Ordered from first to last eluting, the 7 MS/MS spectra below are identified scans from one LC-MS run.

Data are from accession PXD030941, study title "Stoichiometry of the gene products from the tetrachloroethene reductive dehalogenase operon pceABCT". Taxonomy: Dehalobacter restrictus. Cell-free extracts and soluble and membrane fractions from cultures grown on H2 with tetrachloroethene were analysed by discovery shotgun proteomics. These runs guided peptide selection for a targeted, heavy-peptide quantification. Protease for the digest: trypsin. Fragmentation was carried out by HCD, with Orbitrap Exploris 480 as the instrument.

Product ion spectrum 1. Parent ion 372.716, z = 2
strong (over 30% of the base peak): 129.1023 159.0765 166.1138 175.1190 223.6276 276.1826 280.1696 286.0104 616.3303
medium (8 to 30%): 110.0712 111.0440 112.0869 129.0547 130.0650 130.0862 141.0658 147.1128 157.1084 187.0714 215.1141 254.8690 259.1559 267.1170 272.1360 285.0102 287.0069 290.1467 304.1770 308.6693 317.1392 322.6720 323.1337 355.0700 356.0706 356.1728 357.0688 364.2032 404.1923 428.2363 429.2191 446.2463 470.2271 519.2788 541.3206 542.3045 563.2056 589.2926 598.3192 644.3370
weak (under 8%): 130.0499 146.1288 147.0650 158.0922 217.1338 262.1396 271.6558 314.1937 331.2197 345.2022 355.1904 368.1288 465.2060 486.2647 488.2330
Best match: KPGSLDK
Match confidence: 90%
Modified residues: none
Matched intensity: 17%
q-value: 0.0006
Taxon: Dehalobacter restrictus
Order not fixed by the main ion series: G3-L5
Peak identities: y1-H2O+ 129.10 | y1-NH3+ 130.09 | y1+ 147.11 | y2+ 262.14 | y6++ 308.67 | parent-NH3++ 364.20 | y5+ 519.28 | b6+ 598.32 | y6+ 616.33

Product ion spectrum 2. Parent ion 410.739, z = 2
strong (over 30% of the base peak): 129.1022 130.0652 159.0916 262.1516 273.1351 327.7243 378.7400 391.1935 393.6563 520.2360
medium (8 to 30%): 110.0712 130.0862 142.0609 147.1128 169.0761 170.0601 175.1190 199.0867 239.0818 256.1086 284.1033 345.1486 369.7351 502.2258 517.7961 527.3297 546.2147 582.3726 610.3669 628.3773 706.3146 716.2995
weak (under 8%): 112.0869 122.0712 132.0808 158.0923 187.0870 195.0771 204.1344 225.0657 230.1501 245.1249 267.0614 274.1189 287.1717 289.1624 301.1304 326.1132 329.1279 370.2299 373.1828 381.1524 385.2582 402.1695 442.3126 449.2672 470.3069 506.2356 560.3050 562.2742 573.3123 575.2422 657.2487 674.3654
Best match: RISIGM[Oxidation]K
Match confidence: 90%
Modified residues: oxidation on M6
Matched intensity: 22%
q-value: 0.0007
Taxon: Dehalobacter restrictus
Order not fixed by the main ion series: R1-I4
Peak identities: imm(R-NH3) 112.09 | y1-H2O+ 129.10 | y1-NH3+ 130.09 | y1+ 147.11 | y2-CH4SO+ 230.15 | y3-CH4SO+ 287.17 | parent-CH4SO++ 378.74 | a4+ 442.31 | b4+ 470.31 | b5+ 527.33 | b6-CH4SO+ 610.37 | b6+ 674.37

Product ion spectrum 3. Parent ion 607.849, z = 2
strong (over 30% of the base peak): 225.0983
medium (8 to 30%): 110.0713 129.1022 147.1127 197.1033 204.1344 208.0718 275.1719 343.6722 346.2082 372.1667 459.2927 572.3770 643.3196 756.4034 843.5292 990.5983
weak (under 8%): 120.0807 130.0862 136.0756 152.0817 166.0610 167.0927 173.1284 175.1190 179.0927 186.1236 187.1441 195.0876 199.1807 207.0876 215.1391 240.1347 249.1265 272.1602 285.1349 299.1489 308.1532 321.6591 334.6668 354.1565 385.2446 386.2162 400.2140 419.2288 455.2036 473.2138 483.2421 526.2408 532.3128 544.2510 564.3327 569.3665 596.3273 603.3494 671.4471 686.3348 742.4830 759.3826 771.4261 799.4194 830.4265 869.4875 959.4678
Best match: SHFTAVILAAGK
Match confidence: 99%
Modified residues: none
Matched intensity: 73%
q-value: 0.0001
Taxon: Dehalobacter restrictus
Order not fixed by the main ion series: none
Peak identities: imm(H) 110.07 | imm(F) 120.08 | y1-H2O+ 129.10 | y1-NH3+ 130.09 | y1+ 147.11 | y2-H2O+ 186.12 | a2+ 197.10 | y2+ 204.13 | b2-H2O+ 207.09 | b2+ 225.10 | int TAV 272.16 | y3+ 275.17 | int HF 285.13 | y4+ 346.21 | b3-H2O+ 354.16 | b3+ 372.17 | int TAVI 385.24 | int FTAV 419.23 | b4-H2O+ 455.20 | y5+ 459.29 | b4+ 473.21 | b5-H2O+ 526.24 | b5+ 544.25 | y11++ 564.33 | y6+ 572.38 | b6+ 643.32 | y7+ 671.45 | y8+ 742.48 | b7+ 756.40 | y9+ 843.53 | b8+ 869.49 | y10+ 990.60

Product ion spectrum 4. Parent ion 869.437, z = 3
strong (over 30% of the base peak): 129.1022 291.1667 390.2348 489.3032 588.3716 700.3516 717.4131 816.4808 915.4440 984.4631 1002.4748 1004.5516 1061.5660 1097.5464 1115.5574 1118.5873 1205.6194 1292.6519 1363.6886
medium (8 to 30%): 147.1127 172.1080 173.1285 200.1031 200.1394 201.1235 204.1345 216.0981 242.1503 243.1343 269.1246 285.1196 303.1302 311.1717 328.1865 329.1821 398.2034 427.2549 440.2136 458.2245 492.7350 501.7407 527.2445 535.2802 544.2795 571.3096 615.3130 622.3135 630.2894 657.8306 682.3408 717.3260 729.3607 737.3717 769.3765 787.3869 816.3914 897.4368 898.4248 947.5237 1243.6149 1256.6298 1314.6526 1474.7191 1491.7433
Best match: AKEELESQSIQASSGGGMVEVVVSGK
Match confidence: 99%
Modified residues: none
Matched intensity: 91%
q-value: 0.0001
Taxon: Dehalobacter restrictus
Order not fixed by the main ion series: A1-K2
Peak identities: y1-H2O+ 129.10 | y1+ 147.11 | int QA-CO 172.11 | int SI-CO 173.13 | int QA 200.10 | b2+ 200.14 | int SI 201.12 | y2+ 204.13 | int SQ 216.10 | int IQ 242.15 | int EL 243.13 | int SQS-H2O 285.12 | y3+ 291.17 | int SQS 303.13 | b3-H2O+ 311.17 | int VEV 328.19 | b3+ 329.18 | y4+ 390.23 | int VEVV 427.25 | b4-H2O+ 440.21 | b4+ 458.22 | y5+ 489.30 | b9-H2O++ 492.74 | b9++ 501.74 | b5+ 571.31 | y6+ 588.37 | b11++ 622.31 | b12++ 657.83 | b6+ 700.35 | y7+ 717.41 | y16-H2O++ 737.37 | b7-H2O+ 769.38 | b7+ 787.39 | y8+ 816.48 | b8-H2O+ 897.44 | b8+ 915.44 | y9+ 947.52 | b9-H2O+ 984.46 | b9+ 1002.47 | y10+ 1004.55 | y11+ 1061.57 | b10-H2O+ 1097.55 | b10+ 1115.56 | y12+ 1118.59 | y13+ 1205.62 | b11+ 1243.61 | y14+ 1292.65 | b12+ 1314.65 | y15+ 1363.69 | y16-NH3+ 1474.72 | y16+ 1491.74

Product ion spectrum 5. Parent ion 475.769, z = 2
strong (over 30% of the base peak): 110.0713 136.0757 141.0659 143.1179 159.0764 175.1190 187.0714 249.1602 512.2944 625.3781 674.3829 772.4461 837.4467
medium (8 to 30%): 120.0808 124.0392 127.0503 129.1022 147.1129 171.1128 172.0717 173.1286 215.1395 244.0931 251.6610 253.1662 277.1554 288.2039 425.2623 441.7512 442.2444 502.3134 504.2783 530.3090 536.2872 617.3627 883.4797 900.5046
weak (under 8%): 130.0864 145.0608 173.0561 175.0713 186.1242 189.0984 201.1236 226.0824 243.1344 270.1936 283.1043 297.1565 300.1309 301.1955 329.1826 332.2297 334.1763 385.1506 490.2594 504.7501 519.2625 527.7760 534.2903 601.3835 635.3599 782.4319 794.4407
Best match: LYGLSLER
Match confidence: 99%
Modified residues: none
Matched intensity: 28%
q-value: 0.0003
Taxon: Dehalobacter restrictus
Order not fixed by the main ion series: L6-E7
Peak identities: imm(Y) 136.08 | y1+ 175.12 | a2+ 249.16 | b2+ 277.16 | y6-NH3++ 329.18 | b3+ 334.18 | y4+ 504.28 | b5+ 534.29 | y5+ 617.36 | y6+ 674.38 | y7+ 837.45
Probably mixed in: GEGLGNQFLSHIR, 3+, precursor 476.59. Ions: b2+ 187.07 | b3+ 244.09 | y2+ 288.20 | y3+ 425.26 | y4+ 512.29 | y5+ 625.38 | y6+ 772.45 | y7+ 900.50

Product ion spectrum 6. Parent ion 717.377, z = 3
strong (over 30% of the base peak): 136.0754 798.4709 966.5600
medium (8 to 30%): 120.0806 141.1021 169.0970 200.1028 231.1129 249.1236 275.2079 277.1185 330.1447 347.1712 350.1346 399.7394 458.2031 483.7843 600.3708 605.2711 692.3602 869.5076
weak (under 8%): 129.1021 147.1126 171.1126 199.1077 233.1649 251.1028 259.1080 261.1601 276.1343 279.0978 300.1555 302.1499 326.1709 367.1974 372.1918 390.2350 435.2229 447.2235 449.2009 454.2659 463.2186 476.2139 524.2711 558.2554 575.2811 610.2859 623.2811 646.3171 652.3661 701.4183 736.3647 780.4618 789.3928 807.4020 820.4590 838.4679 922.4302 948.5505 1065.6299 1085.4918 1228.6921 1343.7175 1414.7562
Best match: EFAQFLADYVPAPTPIDKK
Match confidence: 99%
Modified residues: none
Matched intensity: 91%
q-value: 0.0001
Taxon: Dehalobacter restrictus
Order not fixed by the main ion series: E1-F2, A3-Q4, P15-I16
Peak identities: imm(F) 120.08 | y1-H2O+ 129.10 | imm(Y) 136.08 | int PA-CO 141.10 | y1+ 147.11 | int PA 169.10 | int PT-CO 171.11 | int PT 199.11 | int AQ 200.10 | int FL-CO 233.16 | a2+ 249.12 | int DY-CO 251.10 | b2-H2O+ 259.11 | int FL 261.16 | y2+ 275.21 | int QF 276.13 | b2+ 277.12 | int DY 279.10 | int LAD 300.16 | int PID 326.17 | b3-H2O+ 330.14 | int FAQ 347.17 | int ADY 350.13 | int PAPT 367.20 | y3+ 390.24 | y7++ 399.74 | int FLAD 447.22 | int ADYV 449.20 | int PIDK 454.27 | b4-H2O+ 458.20 | int LADY 463.22 | b4+ 476.21 | y9++ 483.78 | int PTPID 524.27 | y5+ 600.37 | b5-H2O+ 605.27 | b5+ 623.28 | int PTPIDK 652.37 | y6+ 701.42 | b6+ 736.36 | y7-H2O+ 780.46 | b7-H2O+ 789.39 | y7+ 798.47 | b7+ 807.40 | y8+ 869.51 | b8+ 922.43 | y9-H2O+ 948.55 | y9+ 966.56 | y10+ 1065.63 | b9+ 1085.49 | y11+ 1228.69 | y12+ 1343.72 | y13+ 1414.76

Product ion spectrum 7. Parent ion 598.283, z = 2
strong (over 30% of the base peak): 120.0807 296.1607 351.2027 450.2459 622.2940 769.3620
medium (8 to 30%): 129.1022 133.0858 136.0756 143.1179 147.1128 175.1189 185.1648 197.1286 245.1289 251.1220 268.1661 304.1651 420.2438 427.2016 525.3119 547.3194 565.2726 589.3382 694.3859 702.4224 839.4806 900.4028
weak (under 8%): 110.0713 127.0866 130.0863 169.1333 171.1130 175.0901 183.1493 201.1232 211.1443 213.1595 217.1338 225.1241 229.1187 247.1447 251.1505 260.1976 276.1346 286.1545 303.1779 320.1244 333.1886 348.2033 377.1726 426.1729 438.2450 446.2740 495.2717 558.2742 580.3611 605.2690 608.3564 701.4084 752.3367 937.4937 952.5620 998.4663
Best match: [Gln->pyro-Glu]-QLAMFGDFQR
Match confidence: 99%
Modified residues: cyclisation to pyroglutamate on the N-terminus
Matched intensity: 55%
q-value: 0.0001
Taxon: Dehalobacter restrictus
Order not fixed by the main ion series: Q1-L2
Peak identities: imm(F) 120.08 | y1+ 175.12 | a2+ 197.13 | b2+ 225.12 | a3+ 268.17 | int FQ 276.13 | y2-NH3+ 286.15 | b3+ 296.16 | y2+ 303.18 | int FGD 320.12 | b4+ 427.20 | y3+ 450.25 | y4+ 565.27 | y5-NH3+ 605.27 | y5+ 622.29 | y6-NH3+ 752.34 | y6+ 769.36 | y7+ 900.40